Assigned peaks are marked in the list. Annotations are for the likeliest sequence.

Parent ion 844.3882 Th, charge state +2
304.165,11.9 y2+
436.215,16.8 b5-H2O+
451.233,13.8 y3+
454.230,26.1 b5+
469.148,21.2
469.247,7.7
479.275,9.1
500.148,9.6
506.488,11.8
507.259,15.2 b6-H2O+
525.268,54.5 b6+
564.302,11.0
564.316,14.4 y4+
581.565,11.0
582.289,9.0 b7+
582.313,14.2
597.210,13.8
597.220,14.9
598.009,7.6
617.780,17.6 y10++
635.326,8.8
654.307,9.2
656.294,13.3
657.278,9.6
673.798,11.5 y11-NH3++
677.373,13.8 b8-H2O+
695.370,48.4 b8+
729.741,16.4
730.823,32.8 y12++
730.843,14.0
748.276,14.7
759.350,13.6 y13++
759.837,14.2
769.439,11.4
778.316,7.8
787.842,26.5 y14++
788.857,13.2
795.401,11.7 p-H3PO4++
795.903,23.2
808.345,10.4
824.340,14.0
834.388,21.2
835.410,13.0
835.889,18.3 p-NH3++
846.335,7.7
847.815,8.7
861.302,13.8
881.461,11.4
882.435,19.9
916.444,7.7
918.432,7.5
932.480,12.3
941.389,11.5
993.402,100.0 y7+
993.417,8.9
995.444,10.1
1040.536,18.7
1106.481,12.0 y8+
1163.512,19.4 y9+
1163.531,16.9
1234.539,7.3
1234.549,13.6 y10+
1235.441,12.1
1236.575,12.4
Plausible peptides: {"LGGPEAGLGEY[+79.9663]LFER": "99%"}
Mods: phosphorylation on Y11
Formula: C73H111N18O26P
Calculated monoisotopic mass: 1686.7655 Da
Precursor mass error: -2.1 ppm
Share of listed intensity explained: 48%
Organism: Homo sapiens
Stretches of unproven order: P4-E5, G9-Y11, E14-R15

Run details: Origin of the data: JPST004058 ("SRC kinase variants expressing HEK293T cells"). Source species: Homo sapiens. Experimental condition: strain: HEK293T; material: cell lysate; extract: TiO2 phosphopeptide enrichment. Proteins were proteolysed with trypsin.